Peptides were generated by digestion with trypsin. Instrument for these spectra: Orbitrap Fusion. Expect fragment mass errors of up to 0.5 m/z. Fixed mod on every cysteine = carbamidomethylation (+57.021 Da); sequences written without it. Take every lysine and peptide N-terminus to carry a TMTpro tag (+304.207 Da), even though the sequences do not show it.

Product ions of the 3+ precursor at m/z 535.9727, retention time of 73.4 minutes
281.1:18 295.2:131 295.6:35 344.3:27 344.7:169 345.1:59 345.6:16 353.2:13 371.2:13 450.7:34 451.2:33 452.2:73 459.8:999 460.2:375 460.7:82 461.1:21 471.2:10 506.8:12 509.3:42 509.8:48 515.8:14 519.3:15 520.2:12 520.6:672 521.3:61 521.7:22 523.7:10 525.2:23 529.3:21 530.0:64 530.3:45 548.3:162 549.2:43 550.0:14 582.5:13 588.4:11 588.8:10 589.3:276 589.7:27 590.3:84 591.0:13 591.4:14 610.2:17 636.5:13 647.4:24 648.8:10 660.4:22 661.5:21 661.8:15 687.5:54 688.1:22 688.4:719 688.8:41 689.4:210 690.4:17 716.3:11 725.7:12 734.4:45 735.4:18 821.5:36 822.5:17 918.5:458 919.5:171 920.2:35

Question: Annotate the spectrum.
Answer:
451.2 → y3 +YIR
548.3 → y4 +P
647.4 → y5 +V
734.4 → y6 +S
821.5 → y7 +S
918.5 → y8 +P
459.8 → y8^2
509.3 → y9^2 +V
452.2 → b1 +F
589.3 → b2 +H
295.2 → b2^2
688.4 → b3 +V
344.7 → b3^2
549.2 → y4 M+1
735.4 → y6 M+1
822.5 → y7 M+1
919.5 → y8 M+1

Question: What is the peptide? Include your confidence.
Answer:
1) FHVPSSVPYIR | 99%

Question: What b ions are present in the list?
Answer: b1, b2 and b3.

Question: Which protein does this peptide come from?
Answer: Angiotensin-converting enzyme (ACE, A0A1D5R9B8), residues 1118 to 1128 (not unique: other genes encoding it, 1).

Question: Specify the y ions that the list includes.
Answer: y3, y4, y5, y6, y7, y8 and y9.

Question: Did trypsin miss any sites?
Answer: Zero.